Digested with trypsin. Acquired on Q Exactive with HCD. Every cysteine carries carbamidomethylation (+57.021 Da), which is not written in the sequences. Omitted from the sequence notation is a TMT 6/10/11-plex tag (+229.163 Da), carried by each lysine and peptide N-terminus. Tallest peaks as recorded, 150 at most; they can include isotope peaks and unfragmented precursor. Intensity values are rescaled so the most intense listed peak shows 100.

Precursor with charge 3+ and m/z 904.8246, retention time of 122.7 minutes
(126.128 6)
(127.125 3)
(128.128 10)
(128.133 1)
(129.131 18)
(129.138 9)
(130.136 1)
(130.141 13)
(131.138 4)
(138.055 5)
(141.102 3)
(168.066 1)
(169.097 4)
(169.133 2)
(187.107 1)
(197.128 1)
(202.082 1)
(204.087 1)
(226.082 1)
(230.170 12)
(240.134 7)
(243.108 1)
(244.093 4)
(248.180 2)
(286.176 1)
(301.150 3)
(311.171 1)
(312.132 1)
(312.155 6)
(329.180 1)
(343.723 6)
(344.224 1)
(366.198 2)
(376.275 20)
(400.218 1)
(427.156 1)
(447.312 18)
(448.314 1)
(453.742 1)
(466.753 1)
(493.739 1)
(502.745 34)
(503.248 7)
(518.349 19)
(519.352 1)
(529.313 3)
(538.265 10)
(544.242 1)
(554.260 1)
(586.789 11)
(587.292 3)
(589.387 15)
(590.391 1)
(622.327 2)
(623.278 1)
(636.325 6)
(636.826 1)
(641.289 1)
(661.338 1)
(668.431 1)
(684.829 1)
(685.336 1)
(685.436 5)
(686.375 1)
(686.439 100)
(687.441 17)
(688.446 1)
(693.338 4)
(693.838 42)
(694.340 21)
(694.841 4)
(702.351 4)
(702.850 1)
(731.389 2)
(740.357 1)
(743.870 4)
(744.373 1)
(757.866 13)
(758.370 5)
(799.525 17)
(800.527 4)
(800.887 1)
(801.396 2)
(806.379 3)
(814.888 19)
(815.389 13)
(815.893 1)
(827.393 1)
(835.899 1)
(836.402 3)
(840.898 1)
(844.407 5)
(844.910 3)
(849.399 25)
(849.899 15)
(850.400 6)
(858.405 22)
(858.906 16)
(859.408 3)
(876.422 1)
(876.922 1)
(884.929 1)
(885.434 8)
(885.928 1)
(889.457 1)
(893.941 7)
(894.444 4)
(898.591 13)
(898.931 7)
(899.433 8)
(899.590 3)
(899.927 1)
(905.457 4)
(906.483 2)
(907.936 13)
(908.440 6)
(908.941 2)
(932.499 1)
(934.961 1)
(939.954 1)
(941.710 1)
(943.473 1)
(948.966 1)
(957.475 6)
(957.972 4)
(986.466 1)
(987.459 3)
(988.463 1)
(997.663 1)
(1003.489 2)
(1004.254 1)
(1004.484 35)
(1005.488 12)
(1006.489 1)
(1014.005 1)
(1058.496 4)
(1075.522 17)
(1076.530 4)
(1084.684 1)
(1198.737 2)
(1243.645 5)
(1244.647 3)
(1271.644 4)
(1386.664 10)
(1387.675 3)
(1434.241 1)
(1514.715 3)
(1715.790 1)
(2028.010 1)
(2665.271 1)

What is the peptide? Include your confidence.
* SREESADAPVDQNSVVIPAAAK: almost certain

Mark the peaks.
126.128 is tag reporter; 127.125 is tag reporter; 128.128 is tag reporter; 128.133 is tag reporter; 129.131 is tag reporter; 129.138 is tag reporter; 130.136 is tag reporter; 130.141 is tag reporter; 131.138 is tag reporter; 141.102 is internal AP-CO; 169.097 is internal AP; 169.133 is internal PV-CO; 187.107 is internal SV; 197.128 is internal PV; 202.082 is internal NS; 230.170 is whole tag; 240.134 is internal PAA; 243.108 is internal QN; 244.093 is internal DQ; 286.176 is internal SVV; 301.150 is internal NSV; 311.171 is internal PAAA; 312.155 is internal PVD; 343.723 is y5++; 344.224 is y5++ isotope; 366.198 is b4++; 376.275 is y1; 400.218 is internal NSVV; 447.312 is y2; 448.314 is y2 isotope; 493.739 is b7-H2O++; 502.745 is b7++; 503.248 is b7++ isotope; 518.349 is y3; 519.352 is y3 isotope; 538.265 is b8++; 554.260 is internal PVDQN; 586.789 is b9++; 587.292 is b9++ isotope; 589.387 is y4; 590.391 is y4 isotope; 636.325 is b10++; 636.826 is b10++ isotope; 641.289 is internal PVDQNS; 684.829 is b11-H2O++; 685.336 is b11-H2O++ isotope; 686.439 is y5; 687.441 is y5 isotope; 688.446 is y5 2nd isotope; 693.838 is b11++; 694.340 is b11++ isotope; 694.841 is b11++ 2nd isotope; 731.389 is b4; 757.866 is b12++; 758.370 is b12++ isotope; 799.525 is y6; 800.527 is y6 isotope; 801.396 is b5-NH3; 806.379 is b13-NH3++; 814.888 is b13++; 815.389 is b13++ isotope; 815.893 is b13++ 2nd isotope; 849.399 is b14-H2O++; 849.899 is b14-H2O++ isotope; 850.400 is b14-H2O++ 2nd isotope; 858.405 is b14++; 858.906 is b14++ isotope; 859.408 is b14++ 2nd isotope; 889.457 is b6; 898.591 is y7; 899.590 is y7 isotope; 907.936 is b15++; 908.440 is b15++ isotope; 908.941 is b15++ 2nd isotope; 948.966 is b16-NH3++; 957.475 is b16++; 957.972 is b16++ isotope; 986.466 is b7-H2O; 987.459 is b7-NH3; 988.463 is b7-NH3 isotope; 997.663 is y8; 1004.484 is b7; 1005.488 is b7 isotope; 1006.489 is b7 2nd isotope; 1014.005 is b17++; 1058.496 is b8-NH3; 1075.522 is b8; 1076.530 is b8 isotope; 1084.684 is y9; 1198.737 is y10; 1243.645 is a10; 1244.647 is a10 isotope; 1271.644 is b10; 1386.664 is b11; 1387.675 is b11 isotope; 1514.715 is b12; 1715.790 is b14

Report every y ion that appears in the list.
y1, y2, y3, y4, y5, y6, y7, y8, y9 and y10.

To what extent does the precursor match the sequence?
m/z calculated: 904.8238. Resulting error: +0.9 ppm.

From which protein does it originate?
A-kinase anchor protein 13 (AKAP13, Q12802), residues 573 to 594.